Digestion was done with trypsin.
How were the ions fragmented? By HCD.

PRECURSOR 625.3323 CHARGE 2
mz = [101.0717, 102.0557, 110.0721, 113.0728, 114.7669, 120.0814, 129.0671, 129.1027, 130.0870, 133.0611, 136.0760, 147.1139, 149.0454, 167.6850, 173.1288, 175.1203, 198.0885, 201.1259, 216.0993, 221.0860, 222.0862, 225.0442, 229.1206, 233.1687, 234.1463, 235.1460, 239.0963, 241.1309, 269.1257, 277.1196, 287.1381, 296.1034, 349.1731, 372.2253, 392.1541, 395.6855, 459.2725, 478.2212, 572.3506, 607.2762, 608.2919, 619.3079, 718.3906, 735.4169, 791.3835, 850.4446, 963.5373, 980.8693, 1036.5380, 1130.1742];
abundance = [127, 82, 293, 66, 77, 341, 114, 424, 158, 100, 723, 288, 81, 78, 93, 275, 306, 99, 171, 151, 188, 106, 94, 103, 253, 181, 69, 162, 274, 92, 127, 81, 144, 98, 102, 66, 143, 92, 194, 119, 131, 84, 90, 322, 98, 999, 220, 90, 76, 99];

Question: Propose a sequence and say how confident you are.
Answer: AGSAIN(deam)YIGNIR (0.99)

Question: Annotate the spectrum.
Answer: {"101.0717": "a2", "129.0671": "b2", "136.0760": "Imm-Y", "175.1203": "y1", "198.0885": "b3-H2O", "201.1259": "int IN(deam)-CO", "216.0993": "b3", "229.1206": "int IN(deam)", "269.1257": "b4-H2O", "287.1381": "b4", "459.2725": "y4", "572.3506": "y5", "718.3906": "y6-NH3", "735.4169": "y6", "791.3835": "b8", "850.4446": "y7", "963.5373": "y8"}

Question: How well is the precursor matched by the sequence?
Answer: That is an error of +3.0 ppm, since the calculated m/z is 625.3304.

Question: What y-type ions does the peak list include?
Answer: y1, y4, y5, y6, y7 and y8.

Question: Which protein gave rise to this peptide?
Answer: Homocitrate dehydratase, mitochondrial (ACO2, P39533), residues 775 to 786.

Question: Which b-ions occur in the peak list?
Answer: b2, b3, b4 and b8.